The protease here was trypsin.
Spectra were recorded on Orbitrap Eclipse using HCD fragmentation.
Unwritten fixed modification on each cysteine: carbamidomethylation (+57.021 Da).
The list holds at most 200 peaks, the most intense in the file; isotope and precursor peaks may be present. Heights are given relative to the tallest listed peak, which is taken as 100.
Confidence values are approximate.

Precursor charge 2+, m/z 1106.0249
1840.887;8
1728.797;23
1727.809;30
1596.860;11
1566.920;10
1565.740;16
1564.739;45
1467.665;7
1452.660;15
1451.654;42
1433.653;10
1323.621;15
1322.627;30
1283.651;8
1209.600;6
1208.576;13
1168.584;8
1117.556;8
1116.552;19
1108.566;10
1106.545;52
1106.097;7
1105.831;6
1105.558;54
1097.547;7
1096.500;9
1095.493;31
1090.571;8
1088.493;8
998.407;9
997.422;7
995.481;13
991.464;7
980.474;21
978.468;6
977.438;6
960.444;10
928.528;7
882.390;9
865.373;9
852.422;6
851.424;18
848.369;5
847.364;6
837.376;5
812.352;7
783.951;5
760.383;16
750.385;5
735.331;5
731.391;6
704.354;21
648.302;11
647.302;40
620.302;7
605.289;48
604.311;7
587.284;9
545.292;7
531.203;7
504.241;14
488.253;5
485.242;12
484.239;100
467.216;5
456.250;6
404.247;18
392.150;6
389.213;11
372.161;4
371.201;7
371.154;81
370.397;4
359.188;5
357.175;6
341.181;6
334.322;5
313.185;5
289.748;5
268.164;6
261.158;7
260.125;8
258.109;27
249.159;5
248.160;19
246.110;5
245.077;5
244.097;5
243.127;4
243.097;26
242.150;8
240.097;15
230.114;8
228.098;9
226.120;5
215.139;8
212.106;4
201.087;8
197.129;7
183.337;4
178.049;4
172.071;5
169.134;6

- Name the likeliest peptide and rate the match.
  (ac)-AEQLYLENIDEFVTDQNK (99%)

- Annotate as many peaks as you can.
  y2+: 261.158
y3+: 389.213
y4+: 504.241
y5+: 605.289
y6+: 704.354
y7+: 851.424
y8+: 980.474
y9+: 1095.493
y10+: 1208.576
y11+: 1322.627
y12+: 1451.654
y13+: 1564.739
y14+: 1727.809
y15+: 1840.887
b2+: 243.097
b3+: 371.154
b4+: 484.239
b5+: 647.302
b6+: 760.383
b9+: 1116.552
y3-H2O+: 371.201
y5-H2O+: 587.284
y12-H2O+: 1433.653
b4-NH3+: 467.216
internal EQ-CO: 230.114
internal EQ-H2O: 240.097
internal QL: 242.150
internal DE: 245.077
internal EQ: 258.109
internal LEN: 357.175
b4+ 13C: 485.242
b5+ 13C: 648.302
y7+ 13C: 852.422
y9+ 13C: 1096.500
b9+ 13C: 1117.556
y11+ 13C: 1323.621
y12+ 13C: 1452.660
y13+ 13C: 1565.740

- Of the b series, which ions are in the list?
  b2, b3, b4, b5, b6 and b9.